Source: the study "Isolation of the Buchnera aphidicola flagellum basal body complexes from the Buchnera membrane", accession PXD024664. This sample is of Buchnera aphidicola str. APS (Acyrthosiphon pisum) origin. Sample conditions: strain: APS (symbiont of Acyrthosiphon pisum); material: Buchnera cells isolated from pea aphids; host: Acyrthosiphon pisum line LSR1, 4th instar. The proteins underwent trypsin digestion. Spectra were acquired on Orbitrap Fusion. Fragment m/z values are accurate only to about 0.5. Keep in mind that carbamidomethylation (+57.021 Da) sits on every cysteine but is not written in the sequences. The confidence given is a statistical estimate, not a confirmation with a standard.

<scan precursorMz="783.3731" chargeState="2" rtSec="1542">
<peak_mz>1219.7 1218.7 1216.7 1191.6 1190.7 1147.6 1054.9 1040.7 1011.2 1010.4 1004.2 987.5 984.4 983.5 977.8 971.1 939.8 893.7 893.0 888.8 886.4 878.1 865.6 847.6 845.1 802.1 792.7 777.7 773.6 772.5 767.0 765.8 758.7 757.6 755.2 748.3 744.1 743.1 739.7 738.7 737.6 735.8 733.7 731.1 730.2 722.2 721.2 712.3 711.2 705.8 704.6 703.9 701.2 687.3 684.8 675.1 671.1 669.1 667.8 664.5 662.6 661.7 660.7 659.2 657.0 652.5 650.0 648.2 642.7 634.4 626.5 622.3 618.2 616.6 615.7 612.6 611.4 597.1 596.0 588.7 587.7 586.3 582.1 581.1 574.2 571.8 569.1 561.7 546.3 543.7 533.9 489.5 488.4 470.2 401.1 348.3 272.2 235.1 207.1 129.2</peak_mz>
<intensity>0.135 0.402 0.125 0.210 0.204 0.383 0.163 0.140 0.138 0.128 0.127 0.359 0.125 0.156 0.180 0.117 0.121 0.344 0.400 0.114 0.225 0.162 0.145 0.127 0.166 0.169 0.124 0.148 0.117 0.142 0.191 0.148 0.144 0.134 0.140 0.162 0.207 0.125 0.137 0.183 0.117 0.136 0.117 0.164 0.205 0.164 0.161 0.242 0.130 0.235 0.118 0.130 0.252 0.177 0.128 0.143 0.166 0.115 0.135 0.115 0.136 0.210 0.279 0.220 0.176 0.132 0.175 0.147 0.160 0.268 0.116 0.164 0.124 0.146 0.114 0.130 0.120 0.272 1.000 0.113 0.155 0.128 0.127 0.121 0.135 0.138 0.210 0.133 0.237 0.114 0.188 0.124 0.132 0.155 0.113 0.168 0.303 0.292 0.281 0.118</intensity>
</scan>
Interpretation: SFIACTNANDTVPR
Confidence in the match: 0.99
Molecular formula: C65H104N20O23S
Theoretical neutral mass: 1564.7304 Da
Mass error: +0.8 ppm
Explained intensity: 17%
Neutral mass: 1564.732 Da
Interpreted peaks: 207.1 (a2); 235.1 (b2); 272.2 (y2); 348.3 (b3); 574.2 (y10++); 701.2 (y6); 772.5 (y7); 886.4 (y8); 987.5 (y9); 1147.6 (y10); 1218.7 (y11); 1219.7 (y11 iso1)